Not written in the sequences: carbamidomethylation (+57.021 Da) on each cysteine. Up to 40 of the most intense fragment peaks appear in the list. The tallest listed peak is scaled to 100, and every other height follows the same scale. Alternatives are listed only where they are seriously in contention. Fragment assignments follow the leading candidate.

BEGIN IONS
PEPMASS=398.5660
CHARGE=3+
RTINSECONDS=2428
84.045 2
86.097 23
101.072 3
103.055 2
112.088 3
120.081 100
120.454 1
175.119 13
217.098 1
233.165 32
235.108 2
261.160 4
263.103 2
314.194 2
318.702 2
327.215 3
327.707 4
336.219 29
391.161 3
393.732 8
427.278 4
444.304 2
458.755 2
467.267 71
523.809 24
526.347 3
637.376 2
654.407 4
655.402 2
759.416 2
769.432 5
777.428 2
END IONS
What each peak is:
175.119	y(1)+
444.304	y(3)+
336.219	y(5)++
393.732	y(6)++
467.267	y(7)++
523.809	y(8)++
261.160	b(2)+
314.194	y(2)-NH3+
427.278	y(3)-NH3+
526.347	y(4)-NH3+
654.407	y(5)-NH3+
327.707	y(5)-NH3++
769.432	y(6)-NH3+
458.755	y(7)-NH3++
233.165	a(2)+
235.108	int FD-CO
263.103	int FD
391.161	int FDQ
84.045	imm Q-NH3
86.097	imm L/I
101.072	imm Q
112.088	imm R-NH3
120.081	imm F
Top candidate: FLFDQVIRR (near certain)
Modifications: none; Mass error: +3.8 ppm; Backbone bonds with an ion: 6 of 8; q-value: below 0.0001; Neutral mass: 1192.676 Da; Order not fixed by the main ion series: Q5-V6, I7-R8

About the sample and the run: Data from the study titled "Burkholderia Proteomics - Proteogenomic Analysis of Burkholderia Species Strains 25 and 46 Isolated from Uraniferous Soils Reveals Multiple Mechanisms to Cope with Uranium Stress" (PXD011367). Taxon: Burkholderia sp. H5.7(2011). Experimental condition: strain: SRS-46; genome: SAMN08567954; material: cells; treatment: untreated (no uranium); dose: 0 µM uranium; time: 1 day; medium: 4 M medium with 0.04% yeast extract. The digestion used trypsin. Spectrometer: Q Exactive.